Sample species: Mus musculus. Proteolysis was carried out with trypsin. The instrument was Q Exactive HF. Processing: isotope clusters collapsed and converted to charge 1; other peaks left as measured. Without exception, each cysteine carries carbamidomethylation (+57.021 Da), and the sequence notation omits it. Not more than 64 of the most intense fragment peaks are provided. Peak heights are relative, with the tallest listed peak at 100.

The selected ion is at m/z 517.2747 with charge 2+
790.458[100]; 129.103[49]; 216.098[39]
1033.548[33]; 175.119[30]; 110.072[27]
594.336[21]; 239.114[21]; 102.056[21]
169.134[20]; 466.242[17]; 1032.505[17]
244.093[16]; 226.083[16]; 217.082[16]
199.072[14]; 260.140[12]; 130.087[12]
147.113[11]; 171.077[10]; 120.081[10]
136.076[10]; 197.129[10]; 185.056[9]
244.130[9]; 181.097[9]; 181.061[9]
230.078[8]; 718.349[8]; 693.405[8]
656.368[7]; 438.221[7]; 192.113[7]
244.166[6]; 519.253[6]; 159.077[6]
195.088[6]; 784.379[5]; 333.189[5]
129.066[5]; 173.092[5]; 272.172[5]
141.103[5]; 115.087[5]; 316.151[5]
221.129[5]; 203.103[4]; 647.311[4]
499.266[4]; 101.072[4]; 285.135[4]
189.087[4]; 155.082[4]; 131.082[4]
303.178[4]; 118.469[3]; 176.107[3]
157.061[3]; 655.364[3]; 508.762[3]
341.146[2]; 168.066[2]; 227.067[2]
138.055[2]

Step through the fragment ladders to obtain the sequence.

Given a precursor m/z of 517.2747 and a charge of 2+, the neutral mass equals 1032.535 Da.

y series, read from the C-terminus, beginning at water plus a proton (19.018):
y1 175.119: +156.101 = R
y2 303.178: +128.059 = Q
y3 466.242: +163.064 = Y
y4 594.336: +128.094 = K
y5 693.405: +99.069 = V
y6 790.458: +97.053 = P
From: last y ion; to: whole peptide (MH+); difference: 243.08 = tentatively D + Q, or E + N, or G + W, order unknown

Stepping through the b ions from the N-terminus, beginning from a proton (1.007):
b2 244.093: +243.086 = tentatively D + Q, or E + N, or G + W, order unknown
b3 341.146: +97.053 = P

Sequence with mass gaps: {243.086}PVKYQR.

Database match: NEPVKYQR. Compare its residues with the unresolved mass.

Gap 243.086 -> NE (243.086)
Its calculated mass is 1032.535 Da, and the precursor gives 1032.535.

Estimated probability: 99%
Labelled peaks:
175.119 y1
303.178 y2
466.242 y3
594.336 y4
693.405 y5
790.458 y6
244.093 b2
341.146 b3
226.083 b2-18
227.067 b2-17
216.098 a2
508.762 prec-17^2
1033.548 prec
101.072 imm. Q
102.056 imm. E
136.076 imm. Y